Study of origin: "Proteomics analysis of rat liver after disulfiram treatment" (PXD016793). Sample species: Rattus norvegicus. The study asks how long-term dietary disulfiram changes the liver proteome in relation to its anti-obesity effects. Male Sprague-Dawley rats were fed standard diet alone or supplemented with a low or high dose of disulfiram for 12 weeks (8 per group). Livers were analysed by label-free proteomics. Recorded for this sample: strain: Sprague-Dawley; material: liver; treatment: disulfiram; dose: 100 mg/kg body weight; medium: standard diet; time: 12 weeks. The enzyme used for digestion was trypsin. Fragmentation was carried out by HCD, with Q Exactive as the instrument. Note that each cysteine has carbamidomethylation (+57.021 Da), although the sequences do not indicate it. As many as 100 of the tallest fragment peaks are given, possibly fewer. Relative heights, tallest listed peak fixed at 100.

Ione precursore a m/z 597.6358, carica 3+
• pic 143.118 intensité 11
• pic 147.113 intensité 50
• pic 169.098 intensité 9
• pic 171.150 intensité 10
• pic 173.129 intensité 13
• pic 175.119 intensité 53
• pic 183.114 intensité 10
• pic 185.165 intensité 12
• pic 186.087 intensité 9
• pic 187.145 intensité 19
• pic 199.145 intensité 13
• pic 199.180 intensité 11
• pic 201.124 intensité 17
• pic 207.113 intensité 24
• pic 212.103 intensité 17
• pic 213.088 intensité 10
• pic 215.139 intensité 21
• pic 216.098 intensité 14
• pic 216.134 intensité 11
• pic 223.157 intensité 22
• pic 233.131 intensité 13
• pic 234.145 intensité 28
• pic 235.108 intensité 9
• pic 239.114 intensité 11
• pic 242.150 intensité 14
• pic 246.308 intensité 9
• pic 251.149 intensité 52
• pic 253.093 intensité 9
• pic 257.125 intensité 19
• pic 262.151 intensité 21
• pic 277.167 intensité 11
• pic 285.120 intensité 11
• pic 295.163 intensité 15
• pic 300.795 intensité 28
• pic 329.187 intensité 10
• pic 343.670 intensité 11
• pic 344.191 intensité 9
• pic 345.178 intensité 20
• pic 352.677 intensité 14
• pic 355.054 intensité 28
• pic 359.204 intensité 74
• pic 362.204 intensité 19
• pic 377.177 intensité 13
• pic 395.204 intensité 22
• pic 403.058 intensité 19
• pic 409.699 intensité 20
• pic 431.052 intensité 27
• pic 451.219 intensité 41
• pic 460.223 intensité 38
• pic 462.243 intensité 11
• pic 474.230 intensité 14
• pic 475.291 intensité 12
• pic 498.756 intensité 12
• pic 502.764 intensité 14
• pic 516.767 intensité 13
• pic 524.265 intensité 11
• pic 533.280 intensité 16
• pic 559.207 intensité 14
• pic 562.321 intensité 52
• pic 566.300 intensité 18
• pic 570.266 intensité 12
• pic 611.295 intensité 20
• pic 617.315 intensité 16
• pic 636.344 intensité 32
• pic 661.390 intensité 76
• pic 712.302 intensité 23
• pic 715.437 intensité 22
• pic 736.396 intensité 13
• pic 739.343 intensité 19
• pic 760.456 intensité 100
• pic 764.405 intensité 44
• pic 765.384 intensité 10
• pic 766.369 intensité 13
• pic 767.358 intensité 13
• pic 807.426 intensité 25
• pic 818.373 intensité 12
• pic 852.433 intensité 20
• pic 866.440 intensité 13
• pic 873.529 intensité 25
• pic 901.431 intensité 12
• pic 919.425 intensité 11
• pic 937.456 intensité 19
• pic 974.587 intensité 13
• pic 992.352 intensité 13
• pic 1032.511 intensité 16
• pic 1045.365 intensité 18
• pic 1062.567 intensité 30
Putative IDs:
1) QTFTHNPLLQHDPSR (0.99)
Molecular formula: C78H119N25O24
Theoretical neutral mass: 1789.8860 Da
Error: -0.2 ppm
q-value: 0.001
Explained peaks: 359.204 [y3] | 175.119 [y1] | 460.223 [b4-H2O] | 1062.567 [y9] | 712.302 [b6-NH3] | 262.151 [y2] | 611.295 [y5] | 852.433 [y7] | 739.343 [y6] | 212.103 [b2-H2O] | 474.230 [y4] | 377.177 [b3] | 462.243 [internal HNPL] | 765.384 [b13²⁺] | 213.088 [b2-NH3]